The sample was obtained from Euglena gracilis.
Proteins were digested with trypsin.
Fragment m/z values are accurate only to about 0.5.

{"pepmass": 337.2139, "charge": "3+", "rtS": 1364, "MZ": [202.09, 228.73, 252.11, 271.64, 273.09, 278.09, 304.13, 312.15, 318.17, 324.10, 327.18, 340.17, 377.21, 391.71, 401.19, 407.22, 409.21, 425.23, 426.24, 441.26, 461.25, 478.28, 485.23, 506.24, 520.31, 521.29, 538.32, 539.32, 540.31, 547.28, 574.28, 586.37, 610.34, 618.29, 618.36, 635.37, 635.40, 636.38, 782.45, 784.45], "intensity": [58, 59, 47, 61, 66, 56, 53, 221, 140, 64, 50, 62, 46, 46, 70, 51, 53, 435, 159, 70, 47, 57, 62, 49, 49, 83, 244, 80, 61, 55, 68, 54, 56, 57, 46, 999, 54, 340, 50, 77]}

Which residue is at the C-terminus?
Arginine, written R.

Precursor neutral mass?
By the relation M = (m/z − 1.00728) × 3, M is 1008.620 Da.

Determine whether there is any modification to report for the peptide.
Nope.

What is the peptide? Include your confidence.
VKFPLLHR
Estimated confidence: 0.99

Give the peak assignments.
y2 312.15, y5++ 318.17, y6++ 391.71, y3-H2O 407.22, y3 425.23, y3 isotope 426.24, y4-NH3 521.29, y4 538.32, y4 isotope 539.32, y5 635.37, y6 782.45